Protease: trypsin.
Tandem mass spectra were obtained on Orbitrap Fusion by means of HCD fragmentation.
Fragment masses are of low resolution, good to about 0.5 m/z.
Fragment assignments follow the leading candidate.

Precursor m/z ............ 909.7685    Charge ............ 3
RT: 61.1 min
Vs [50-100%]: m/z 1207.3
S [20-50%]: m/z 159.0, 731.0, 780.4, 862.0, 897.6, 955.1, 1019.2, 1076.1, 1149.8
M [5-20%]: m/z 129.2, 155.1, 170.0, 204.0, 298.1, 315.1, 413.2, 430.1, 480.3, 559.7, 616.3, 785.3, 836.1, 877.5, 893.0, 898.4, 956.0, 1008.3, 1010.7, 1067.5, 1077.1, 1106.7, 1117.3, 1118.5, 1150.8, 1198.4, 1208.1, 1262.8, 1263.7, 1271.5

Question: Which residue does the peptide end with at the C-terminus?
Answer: Residue: arginine (R).

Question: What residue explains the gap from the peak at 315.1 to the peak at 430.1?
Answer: That is a gap of 115.0, so it matches aspartate (D) (residue mass 115.0).

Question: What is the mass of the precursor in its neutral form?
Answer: In daltons, 2726.284, from (m/z − 1.00728) × 3.

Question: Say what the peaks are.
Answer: 480.3 is y4, 877.5 is y8, 616.3 is y11(2+), 731.0 is y14(2+), 862.0 is y16(2+), 897.6 is y17(2+), 955.1 is y18(2+), 1019.2 is y19(2+), 1076.1 is y20(2+), 1149.8 is y21(2+), 1207.3 is y22(2+), 1271.5 is y23(2+), 315.1 is b2, 430.1 is b3, 413.2 is b3-NH3, 298.1 is b2-NH3 or y5(2+), 780.4 is y7 or y15(2+), 159.0 is imm W

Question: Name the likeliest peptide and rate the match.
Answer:
1) WQDFNQDAYVGATVVRPGQDAYAR - 99%